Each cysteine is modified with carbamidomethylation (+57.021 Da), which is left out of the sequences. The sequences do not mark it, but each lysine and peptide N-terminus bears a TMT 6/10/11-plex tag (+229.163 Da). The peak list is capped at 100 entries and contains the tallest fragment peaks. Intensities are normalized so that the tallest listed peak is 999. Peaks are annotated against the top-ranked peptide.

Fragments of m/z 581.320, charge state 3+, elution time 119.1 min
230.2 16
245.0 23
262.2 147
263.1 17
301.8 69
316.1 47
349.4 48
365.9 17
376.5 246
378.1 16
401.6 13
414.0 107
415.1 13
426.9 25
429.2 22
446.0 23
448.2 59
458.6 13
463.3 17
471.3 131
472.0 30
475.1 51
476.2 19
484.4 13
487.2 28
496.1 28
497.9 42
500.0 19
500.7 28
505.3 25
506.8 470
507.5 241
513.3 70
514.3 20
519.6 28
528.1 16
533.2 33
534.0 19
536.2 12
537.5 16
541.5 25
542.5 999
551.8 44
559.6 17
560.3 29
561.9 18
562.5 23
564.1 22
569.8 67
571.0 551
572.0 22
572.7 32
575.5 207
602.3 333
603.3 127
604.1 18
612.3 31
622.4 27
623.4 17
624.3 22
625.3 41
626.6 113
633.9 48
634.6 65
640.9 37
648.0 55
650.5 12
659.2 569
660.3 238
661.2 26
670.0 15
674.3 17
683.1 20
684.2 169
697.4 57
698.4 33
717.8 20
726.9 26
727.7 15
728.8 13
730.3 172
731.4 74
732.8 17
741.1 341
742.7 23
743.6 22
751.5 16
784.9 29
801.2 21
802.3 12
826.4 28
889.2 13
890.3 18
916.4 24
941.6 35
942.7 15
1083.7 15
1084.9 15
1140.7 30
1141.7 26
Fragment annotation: 542.5 = b9^2+, 659.2 = y6, 571.0 = b10^2+, 506.8 = b8^2+, 741.1 = b13^2+, 602.3 = y5, 660.3 = y6 isotope, 575.5 = precursor-18^3+, 730.3 = y7, 262.2 = y2, 471.3 = b7^2+, 603.3 = y5 isotope, 626.6 = b4, 731.4 = y7 isotope, 513.3 = b3, 448.2 = y3, 697.4 = b5, 941.6 = b7, 698.4 = b5 isotope, 1140.7 = b10, 487.2 = y4-18, 826.4 = b6, 1141.7 = b10 isotope, 505.3 = y4, 916.4 = y9, 801.2 = y8, 514.3 = b3 isotope, 942.7 = b7 isotope, 802.3 = y8 isotope
Possible sequences: {"IAVLAEDAAGPGWSR": "99%"}
Mods: only the fixed ones
Molecular formula: C75[13C]4H125N20[15N]O23
Calculated monoisotopic mass: 1740.9362 Da
Share of listed intensity explained: 67%
Cleavages seen: 11 of 14
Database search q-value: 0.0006
Protein match: Dedicator of cytokinesis protein 7 (PAPYR_8543, A0ABQ8UAH6)
Protein positions: 708-722
Protein's organism: Paratrimastix pyriformis

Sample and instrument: This one is from Paratrimastix pyriformis. Proteins were proteolysed with trypsin. Tandem mass spectra were obtained on Orbitrap Fusion by means of CID fragmentation. Expect fragment mass errors of up to 0.5 m/z.